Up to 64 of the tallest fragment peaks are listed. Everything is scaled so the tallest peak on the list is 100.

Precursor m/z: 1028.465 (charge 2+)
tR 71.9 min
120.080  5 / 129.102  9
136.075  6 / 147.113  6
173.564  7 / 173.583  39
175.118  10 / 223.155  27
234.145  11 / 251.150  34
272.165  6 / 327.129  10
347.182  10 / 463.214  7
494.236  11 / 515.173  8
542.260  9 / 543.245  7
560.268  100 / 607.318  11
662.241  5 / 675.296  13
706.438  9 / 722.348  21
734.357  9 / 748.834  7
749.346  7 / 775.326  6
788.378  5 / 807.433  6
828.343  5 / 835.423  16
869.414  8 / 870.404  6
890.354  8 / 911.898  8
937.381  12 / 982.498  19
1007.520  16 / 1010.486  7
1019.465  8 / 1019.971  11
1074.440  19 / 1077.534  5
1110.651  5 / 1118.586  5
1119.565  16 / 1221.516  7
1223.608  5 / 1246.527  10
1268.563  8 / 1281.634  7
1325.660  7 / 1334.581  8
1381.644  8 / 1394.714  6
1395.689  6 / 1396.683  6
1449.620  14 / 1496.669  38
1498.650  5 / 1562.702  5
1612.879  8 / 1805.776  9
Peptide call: HLNEIDLFHC(+45.99)IDPNDSK
Confidence: very high
Chemical formula: C88H134N24O29S2
Calculated mass: 2054.9190 Da
Residues whose order the peaks leave open: H1-L2, N3-E4, N14-D15
Explained peaks: y1+ +K = 147.113; y2+ +S = 234.145; y4+ +ND = 463.214; y5+ +P = 560.268; y6+ +D = 675.296; y7+ +I = 788.378; y8+ +C(+45.99) = 937.381; y9+ +H = 1074.440; y10+ +F = 1221.516; y11+ +L = 1334.581; y12+ +D = 1449.620; y13+ +I = 1562.702; y15+ +NE = 1805.776; b2+ +HL = 251.150; b4+ +NE = 494.236; b5+ +I = 607.318; b6+ +D = 722.348; b7+ +L = 835.423; b8+ +F = 982.498; b9+ +H = 1119.565; b10+ +C(+45.99) = 1268.563; b11+ +I = 1381.644; b12+ +D = 1496.669; b12++ = 748.834; b15++ +PND = 911.898; y1-H2O+ = 129.102; y5-H2O+ = 542.260; y5-NH3+ = 543.245; b3-H2O+ = 347.182; a2+ = 223.155; a7+ = 807.433; precursor-H2O++ = 1019.465; precursor-NH3++ = 1019.971; internal DPN = 327.129; internal HC(+45.99)ID = 515.173; imm. F = 120.080

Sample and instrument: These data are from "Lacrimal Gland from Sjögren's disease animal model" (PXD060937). The biological material was derived from Mus musculus. Conditions of this sample: material: lacrimal gland; strain: BALB/c; health: healthy control; time: 38 weeks of age; extract: urea lysate, S-Trap tryptic digest. Protease: trypsin. The peptide ions were fragmented by HCD; the mass spectrometer was Orbitrap Fusion ETD.